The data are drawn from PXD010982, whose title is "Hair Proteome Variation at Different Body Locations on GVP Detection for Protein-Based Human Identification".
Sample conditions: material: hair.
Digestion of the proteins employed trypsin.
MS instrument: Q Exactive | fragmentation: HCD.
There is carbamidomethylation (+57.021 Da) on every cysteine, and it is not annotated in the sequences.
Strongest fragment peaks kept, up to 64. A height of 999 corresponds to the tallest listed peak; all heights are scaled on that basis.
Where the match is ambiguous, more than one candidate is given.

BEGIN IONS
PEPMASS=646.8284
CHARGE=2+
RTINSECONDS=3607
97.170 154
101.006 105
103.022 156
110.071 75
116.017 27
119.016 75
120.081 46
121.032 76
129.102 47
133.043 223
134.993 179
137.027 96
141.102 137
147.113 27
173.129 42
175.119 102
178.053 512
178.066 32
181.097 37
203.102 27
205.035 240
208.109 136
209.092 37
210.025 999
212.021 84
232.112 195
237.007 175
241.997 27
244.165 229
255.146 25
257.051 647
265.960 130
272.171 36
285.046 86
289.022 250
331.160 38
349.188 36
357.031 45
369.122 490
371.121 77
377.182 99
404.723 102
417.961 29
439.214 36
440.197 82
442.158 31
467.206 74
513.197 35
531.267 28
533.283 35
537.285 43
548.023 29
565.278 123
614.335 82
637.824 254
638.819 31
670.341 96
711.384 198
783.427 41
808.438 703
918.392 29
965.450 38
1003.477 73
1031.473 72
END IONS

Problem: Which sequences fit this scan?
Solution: QPCVPPPCLPK [99%]

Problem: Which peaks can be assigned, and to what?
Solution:
- 129.102: y1-H2O
- 133.043: immonium C(cam)
- 147.113: y1
- 208.109: b2-H2O
- 209.092: b2-NH3
- 244.165: y2
- 369.122: b3-NH3
- 404.723: y7++
- 467.206: b4-H2O
- 565.278: PPPCL internal
- 614.335: y5
- 637.824: parent-H2O++
- 711.384: y6
- 808.438: y7
- 918.392: b8-H2O
- 1031.473: b9-H2O

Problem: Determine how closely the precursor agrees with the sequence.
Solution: Calculated m/z 646.8281 implies an error of +0.4 ppm.

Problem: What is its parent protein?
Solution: Proline-rich protein 9 (PRR9, Q5T870), residues 10 to 20.

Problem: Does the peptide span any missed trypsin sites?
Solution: Zero.

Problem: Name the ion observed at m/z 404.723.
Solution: Ion: y7++. m/z: 404.723. Corresponds to the last 7 residues (PPPCLPK), charge 2+.